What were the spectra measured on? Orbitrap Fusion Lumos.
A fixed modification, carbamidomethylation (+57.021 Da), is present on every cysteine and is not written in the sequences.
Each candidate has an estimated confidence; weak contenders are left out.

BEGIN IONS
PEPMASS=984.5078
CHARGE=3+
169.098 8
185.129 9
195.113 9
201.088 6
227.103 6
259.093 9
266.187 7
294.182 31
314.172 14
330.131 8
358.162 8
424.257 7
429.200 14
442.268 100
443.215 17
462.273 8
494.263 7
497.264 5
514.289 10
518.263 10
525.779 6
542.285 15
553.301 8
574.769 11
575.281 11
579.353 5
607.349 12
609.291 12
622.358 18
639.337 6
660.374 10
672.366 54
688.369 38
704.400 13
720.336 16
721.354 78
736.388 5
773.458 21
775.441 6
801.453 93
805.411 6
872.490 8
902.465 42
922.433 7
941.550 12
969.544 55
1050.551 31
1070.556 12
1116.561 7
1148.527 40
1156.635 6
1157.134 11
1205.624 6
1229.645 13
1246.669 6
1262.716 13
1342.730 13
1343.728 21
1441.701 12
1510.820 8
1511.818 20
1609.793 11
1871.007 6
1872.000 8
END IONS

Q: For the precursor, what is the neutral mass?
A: With 1.00728 as the proton mass, (m/z − 1.00728) × 3 = 2950.502 Da.

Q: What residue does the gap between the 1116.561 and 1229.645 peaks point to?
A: That is a gap of 113.084, so it matches leucine or isoleucine (L/I) (residue mass 113.084).

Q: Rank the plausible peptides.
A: LAEEVPPPPEGLIPAPPVPETTPT[+79.9663]PPTK
Confidence in the match: 0.95

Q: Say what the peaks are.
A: 169.098 internal PA | 185.129 b2 | 195.113 internal PP | 201.088 internal AE | 227.103 internal PE | 259.093 internal EE | 294.182 internal VPP | 314.172 b3 | 330.131 internal AEE | 358.162 internal EEV | 424.257 y4-H2O | 429.200 internal AEEV | 442.268 y4 | 443.215 b4 | 462.273 internal PAPPV | 494.263 internal PPEGL | 514.289 a5 | 518.263 internal PPPPE | 525.779 y10-H3PO4(2+) | 542.285 b5 | 574.769 y10(2+) | 575.281 internal PPPPEG | 607.349 internal PPEGLI | 622.358 y6-H3PO4 | 639.337 b6 | 672.366 y13-H3PO4(2+) | 720.336 y6 | 721.354 y13(2+) | 736.388 b7 | 922.433 y8 | 1050.551 y10-H3PO4 | 1116.561 b11 | 1148.527 y10 | 1156.635 y23-H3PO4(2+) | 1157.134 y23-H3PO4(2+) M+1 | 1205.624 y23(2+) | 1229.645 b12 | 1246.669 y12-H3PO4 | 1342.730 b13 | 1343.728 y13-H3PO4 | 1441.701 y13 | 1510.820 b15 | 1511.818 y15-H3PO4 | 1609.793 y15

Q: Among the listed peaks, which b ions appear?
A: b2, b3, b4, b5, b6, b7, b11, b12, b13 and b15.